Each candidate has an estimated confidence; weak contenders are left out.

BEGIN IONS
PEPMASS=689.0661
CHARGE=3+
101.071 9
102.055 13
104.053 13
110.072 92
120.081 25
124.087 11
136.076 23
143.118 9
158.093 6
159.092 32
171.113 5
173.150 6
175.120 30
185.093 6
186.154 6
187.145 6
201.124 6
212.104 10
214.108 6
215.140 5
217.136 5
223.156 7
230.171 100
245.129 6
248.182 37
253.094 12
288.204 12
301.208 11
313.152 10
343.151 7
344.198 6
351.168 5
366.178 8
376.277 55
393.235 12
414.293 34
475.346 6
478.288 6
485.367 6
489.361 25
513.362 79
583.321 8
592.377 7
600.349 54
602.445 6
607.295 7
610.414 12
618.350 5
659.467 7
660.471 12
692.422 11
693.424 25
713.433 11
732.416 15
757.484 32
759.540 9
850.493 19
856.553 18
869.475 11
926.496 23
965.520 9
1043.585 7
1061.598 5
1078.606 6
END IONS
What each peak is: 175.120 [y1 +R], 288.204 [y2 +I], 600.349 [y5 +PNT], 713.433 [y6 +I], 850.493 [y7 +H], 965.520 [y8 +D], 1078.606 [y9 +I], 301.208 [b1 +[TMT6plex]-A], 414.293 [b2 +L], 513.362 [b3 +V], 610.414 [b4 +P], 757.484 [b5 +F], 856.553 [b6 +V], 158.093 [y1-NH3], 583.321 [y5-NH3], 485.367 [a3], 187.145 [TI-CO internal], 212.104 [PN internal], 215.140 [TI internal], 217.136 [PF-CO internal], 245.129 [PF internal], 253.094 [DH internal], 313.152 [PNT internal], 344.198 [VPF internal], 366.178 [IDH internal], 104.053 [imm(M)], 110.072 [imm(H)], 120.081 [imm(F)], 230.171 [tag ion]
Proposed peptide: [TMT6plex]-ALVPFVMIDHIPNTIR
Match confidence: 0.99
Mods: a TMT 6/10/11-plex tag on the N-terminus; Theoretical neutral mass: 2064.1757 Da; Precursor error: +0.4 ppm; Bonds covered: 13 of 15; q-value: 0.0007; Observed mass: 2064.176 Da

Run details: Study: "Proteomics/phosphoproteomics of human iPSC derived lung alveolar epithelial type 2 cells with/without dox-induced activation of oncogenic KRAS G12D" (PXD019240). Species: Homo sapiens. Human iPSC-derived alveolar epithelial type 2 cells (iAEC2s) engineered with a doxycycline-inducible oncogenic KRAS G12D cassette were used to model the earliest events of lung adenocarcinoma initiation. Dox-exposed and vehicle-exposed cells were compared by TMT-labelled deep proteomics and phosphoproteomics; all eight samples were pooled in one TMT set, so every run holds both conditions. Sample details: strain: iPSC line with NKX2-1 GFP and SFTPC tdTomato reporters; material: iPSC-derived alveolar epithelial type 2 cells; genotype: doxycycline-inducible KRAS G12D in AAVS1; extract: whole proteome; tmt mix: doxycycline vs vehicle. Cleaved with trypsin. Acquisition was done on Q Exactive HF-X. The peak lists were processed by MaxQuant, which moves fragments of known charge to their 1+ m/z.